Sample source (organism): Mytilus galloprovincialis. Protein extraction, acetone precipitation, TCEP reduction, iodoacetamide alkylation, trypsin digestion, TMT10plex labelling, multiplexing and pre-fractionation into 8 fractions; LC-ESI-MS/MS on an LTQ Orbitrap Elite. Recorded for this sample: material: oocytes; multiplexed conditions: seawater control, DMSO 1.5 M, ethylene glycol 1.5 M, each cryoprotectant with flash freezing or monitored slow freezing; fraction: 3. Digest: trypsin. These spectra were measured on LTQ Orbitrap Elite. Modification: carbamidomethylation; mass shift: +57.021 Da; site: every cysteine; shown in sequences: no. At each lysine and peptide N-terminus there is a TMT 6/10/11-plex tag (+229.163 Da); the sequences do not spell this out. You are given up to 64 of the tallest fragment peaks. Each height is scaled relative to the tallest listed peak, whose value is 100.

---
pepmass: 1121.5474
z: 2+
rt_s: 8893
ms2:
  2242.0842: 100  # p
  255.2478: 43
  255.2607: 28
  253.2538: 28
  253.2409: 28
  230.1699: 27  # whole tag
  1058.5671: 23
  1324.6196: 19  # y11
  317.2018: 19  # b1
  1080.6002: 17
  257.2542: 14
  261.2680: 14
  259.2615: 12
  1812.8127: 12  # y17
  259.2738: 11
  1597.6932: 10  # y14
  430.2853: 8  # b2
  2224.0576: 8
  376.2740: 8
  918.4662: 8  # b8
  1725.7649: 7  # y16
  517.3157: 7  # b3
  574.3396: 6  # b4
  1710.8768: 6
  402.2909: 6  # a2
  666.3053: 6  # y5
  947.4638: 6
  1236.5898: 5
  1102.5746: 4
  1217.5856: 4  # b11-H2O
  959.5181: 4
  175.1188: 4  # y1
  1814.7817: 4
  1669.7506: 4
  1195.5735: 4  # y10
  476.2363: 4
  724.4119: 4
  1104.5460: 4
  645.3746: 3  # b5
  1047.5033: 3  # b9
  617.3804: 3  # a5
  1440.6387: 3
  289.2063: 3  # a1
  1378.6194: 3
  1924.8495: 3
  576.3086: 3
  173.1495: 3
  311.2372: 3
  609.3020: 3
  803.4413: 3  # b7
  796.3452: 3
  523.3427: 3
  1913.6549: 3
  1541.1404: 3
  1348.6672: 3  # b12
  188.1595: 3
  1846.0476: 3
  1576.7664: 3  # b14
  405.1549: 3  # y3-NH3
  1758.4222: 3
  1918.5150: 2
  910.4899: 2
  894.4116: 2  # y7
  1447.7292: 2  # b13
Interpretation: SISGAGTDESTLVEIMCSR
Conf.: 0.99
Calculated mass: 2241.0820 Da | Precursor mass error: -0.8 ppm | From protein: Annexin (MGAL_10B044679, A0A8B6DAC4) | Location: 85-103 | Organism: Mytilus galloprovincialis | Precursor neutral mass: 2241.080 Da